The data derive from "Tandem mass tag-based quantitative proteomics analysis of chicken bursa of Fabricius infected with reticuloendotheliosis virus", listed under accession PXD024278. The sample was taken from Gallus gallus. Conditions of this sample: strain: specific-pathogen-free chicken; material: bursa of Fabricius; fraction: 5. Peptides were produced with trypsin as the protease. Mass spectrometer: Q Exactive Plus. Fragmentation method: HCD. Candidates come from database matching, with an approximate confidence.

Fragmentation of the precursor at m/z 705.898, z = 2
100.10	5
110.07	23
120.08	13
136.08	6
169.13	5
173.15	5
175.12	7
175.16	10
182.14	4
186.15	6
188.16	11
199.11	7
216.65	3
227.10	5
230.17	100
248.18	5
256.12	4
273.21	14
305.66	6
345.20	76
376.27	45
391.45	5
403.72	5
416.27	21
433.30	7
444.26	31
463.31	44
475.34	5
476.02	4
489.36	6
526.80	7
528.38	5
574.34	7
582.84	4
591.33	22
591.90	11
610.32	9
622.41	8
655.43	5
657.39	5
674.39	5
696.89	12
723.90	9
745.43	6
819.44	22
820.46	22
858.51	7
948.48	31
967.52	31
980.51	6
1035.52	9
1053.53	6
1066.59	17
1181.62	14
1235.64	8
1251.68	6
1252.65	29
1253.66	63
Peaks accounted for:
376.27  y1 +K[TMT6plex]
463.31  y2 +S
820.46  y5 +DLE
967.52  y6 +F
1066.59  y7 +V
345.20  b1 +[TMT6plex]-D
444.26  b2 +V
591.33  b3 +F
819.44  b5 +DL
948.48  b6 +E
1035.52  b7 +S
574.34  y3-18
416.27  a2
696.89  precursor-18(2+)
120.08  imm. F
230.17  cleaved tag
Plausible peptides:
1. [TMT6plex]-DVFDLESK[TMT6plex]	99%
Molecular formula: C58[13C]8H105N11[15N]2O20; Monoisotopic mass: 1409.7808 Da; Backbone bonds with an ion: 6 of 7; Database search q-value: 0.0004; Protein: Probable ATP-dependent RNA helicase DDX10 (DDX10, Q5ZJF6); Residues: 645-652; Protein's organism: Gallus gallus; Stretches of unproven order: D4-L5